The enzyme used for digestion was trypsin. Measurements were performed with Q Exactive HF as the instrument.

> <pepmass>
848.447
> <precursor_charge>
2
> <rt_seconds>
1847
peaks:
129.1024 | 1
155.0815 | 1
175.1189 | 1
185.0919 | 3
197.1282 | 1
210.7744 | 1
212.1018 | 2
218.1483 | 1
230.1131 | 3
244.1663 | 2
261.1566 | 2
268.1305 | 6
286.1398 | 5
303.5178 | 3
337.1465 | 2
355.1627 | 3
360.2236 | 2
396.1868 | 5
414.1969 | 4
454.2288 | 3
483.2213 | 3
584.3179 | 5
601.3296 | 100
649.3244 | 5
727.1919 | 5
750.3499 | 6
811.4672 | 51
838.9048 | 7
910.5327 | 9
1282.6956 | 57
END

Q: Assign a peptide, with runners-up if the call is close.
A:
1. (ac)-AATQPSSTVPIPGSVNK (confidence 0.99)

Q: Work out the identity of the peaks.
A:
* 601.3296 = y6
* 1282.6956 = y13
* 811.4672 = y8
* 910.5327 = y9
* 268.1305 = b3-H2O
* 286.1398 = b3
* 584.3179 = y12-H2O++
* 396.1868 = b4-H2O
* 414.1969 = b4
* 230.1131 = int TQ
* 185.0919 = b2
* 261.1566 = y2
* 360.2236 = y3
* 212.1018 = int TQ-H2O
* 155.0815 = int PG
* 197.1282 = int VP
* 129.1024 = y1-H2O

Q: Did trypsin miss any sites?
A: None were missed.

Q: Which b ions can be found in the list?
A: b2, b3 and b4.

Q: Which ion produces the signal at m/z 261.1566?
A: m/z: 261.1566 | Ion: y2 | Description: the last 2 residues (NK), charge 1+